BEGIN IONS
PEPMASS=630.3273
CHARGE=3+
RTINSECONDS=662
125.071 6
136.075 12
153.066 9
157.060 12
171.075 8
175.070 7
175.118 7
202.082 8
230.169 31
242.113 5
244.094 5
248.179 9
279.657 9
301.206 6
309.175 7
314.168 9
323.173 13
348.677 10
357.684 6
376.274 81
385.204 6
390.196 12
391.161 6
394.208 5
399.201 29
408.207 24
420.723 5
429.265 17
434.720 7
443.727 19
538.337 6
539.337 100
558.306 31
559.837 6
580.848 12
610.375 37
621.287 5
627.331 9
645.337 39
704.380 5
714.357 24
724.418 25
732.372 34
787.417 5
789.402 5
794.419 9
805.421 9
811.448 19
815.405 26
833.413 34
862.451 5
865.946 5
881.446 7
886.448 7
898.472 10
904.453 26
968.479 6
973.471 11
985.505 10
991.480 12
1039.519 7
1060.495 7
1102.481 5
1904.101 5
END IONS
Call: (+229.16)-AQESSTASSSNAYK(+229.16)
Reliability: very high, 99%
Error: +1.1 ppm
Share of listed intensity explained: 70%
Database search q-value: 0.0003
Organism: Gallus gallus
Interpreted peaks:
376.274 y(1) +K(+229.16)
539.337 y(2) +Y
610.375 y(3) +A
724.418 y(4) +N
811.448 y(5) +S
898.472 y(6) +S
985.505 y(7) +S
301.206 b(1) +(+229.16)-A
429.265 b(2) +Q
558.306 b(3) +E
645.337 b(4) +S
732.372 b(5) +S
833.413 b(6) +T
904.453 b(7) +A
991.480 b(8) +S
794.419 y(5)-NH3
881.446 y(6)-NH3
968.479 y(7)-NH3
1039.519 y(8)-NH3
627.331 b(4)-H2O
714.357 b(5)-H2O
815.405 b(6)-H2O
886.448 b(7)-H2O
973.471 b(8)-H2O
1060.495 b(9)-H2O
805.421 a(6)
157.060 int SS-H2O
175.070 int SS
202.082 int SN
136.075 immonium Y
230.169 tag ion

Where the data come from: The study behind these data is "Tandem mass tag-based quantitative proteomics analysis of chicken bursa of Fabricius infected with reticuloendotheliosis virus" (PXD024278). Derived from Gallus gallus. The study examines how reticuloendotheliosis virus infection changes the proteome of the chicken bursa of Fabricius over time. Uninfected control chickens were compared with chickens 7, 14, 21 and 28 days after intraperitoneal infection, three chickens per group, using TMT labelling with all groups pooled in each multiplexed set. Experimental condition: strain: specific-pathogen-free chicken; material: bursa of Fabricius; fraction: 8. The digesting enzyme was trypsin. Measured on Q Exactive Plus (HCD).